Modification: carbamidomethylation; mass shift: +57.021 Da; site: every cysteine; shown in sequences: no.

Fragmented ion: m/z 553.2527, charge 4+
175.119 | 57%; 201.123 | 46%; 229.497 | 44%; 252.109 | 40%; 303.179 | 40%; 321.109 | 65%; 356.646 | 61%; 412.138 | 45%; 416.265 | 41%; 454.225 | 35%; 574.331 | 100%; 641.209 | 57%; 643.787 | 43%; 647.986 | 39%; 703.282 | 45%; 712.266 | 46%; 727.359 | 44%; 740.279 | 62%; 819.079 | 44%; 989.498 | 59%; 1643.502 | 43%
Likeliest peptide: CNHNDVMVNHSNVDGTIQR
Posterior probability: 90%
Could also be: nothing close
Calculated monoisotopic mass: 2208.9753 Da; Intensity explained: 54%; Backbone bonds with an ion: 8 of 18
What each peak is:
175.119 | 57% <y1>; 201.123 | 46% <unassigned>; 229.497 | 44% <unassigned>; 252.109 | 40% <int. NH>; 303.179 | 40% <y2>; 321.109 | 65% <b5²⁺>; 356.646 | 61% <unassigned>; 412.138 | 45% <b3>; 416.265 | 41% <y3>; 454.225 | 35% <unassigned>; 574.331 | 100% <y5>; 641.209 | 57% <b5>; 643.787 | 43% <unassigned>; 647.986 | 39% <unassigned>; 703.282 | 45% <unassigned>; 712.266 | 46% <unassigned>; 727.359 | 44% <unassigned>; 740.279 | 62% <b6>; 819.079 | 44% <unassigned>; 989.498 | 59% <y9>; 1643.502 | 43% <unassigned>

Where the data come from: The sample: organism: Plasmodium falciparum; strain: NF54; extract: streptavidin pull-down of biotinylated proteins; method: nanoLC-MS/MS Orbitrap Exploris 480 DDA positive mode. Digestion enzyme: trypsin. Dissociation method: HCD.